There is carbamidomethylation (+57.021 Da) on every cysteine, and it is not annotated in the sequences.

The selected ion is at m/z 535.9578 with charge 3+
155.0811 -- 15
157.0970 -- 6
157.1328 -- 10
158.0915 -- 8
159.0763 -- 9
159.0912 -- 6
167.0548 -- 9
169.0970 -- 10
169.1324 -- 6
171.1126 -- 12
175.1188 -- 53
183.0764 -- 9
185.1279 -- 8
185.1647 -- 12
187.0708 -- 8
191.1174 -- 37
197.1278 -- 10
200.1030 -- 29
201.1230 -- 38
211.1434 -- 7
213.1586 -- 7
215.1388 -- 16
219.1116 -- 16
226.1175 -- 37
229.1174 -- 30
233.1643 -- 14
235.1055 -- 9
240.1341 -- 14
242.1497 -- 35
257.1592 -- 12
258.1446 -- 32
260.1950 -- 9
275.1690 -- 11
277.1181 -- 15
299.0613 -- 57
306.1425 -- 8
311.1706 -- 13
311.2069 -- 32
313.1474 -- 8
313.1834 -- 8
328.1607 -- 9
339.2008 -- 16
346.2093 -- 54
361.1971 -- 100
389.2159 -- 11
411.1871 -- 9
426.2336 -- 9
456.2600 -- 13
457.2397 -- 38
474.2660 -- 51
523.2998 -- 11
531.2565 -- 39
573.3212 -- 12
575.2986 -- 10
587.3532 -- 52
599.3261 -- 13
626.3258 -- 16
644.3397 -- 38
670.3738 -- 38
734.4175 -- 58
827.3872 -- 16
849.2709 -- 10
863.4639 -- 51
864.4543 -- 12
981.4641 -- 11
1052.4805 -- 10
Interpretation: FASPAGLVEFIQAQK
Probability: 99%
Mods: none
Monoisotopic mass: 1604.8562 Da
Intensity explained: 45%
Bonds covered: 10 of 14
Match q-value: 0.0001
Protein's organism: Ruegeria pomeroyi
Observed mass: 1604.852 Da
Labelled peaks:
- y6, 734.42
- y3, 346.21
- y5, 587.35
- y7, 863.46
- y4, 474.27
- b6, 531.26
- b7, 644.34
- y4-NH3, 457.24
- internal-PAG, 226.12
- a2, 191.12
- internal-AGL, 242.15
- y2-NH3, 258.14
- b2, 219.11
- b7-H2O, 626.33
- internal-PAGL, 339.20
- y2-H2O, 257.16
- y2, 275.17
- internal-FIQ, 389.22
- internal-QAQ, 328.16
- internal-SPAG, 313.15
- b3, 306.14

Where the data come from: Species listed for the study: Alteromonas macleodii and Ruegeria pomeroyi DSS-3. Digestion protease: trypsin. For these measurements the instrument was Orbitrap Fusion.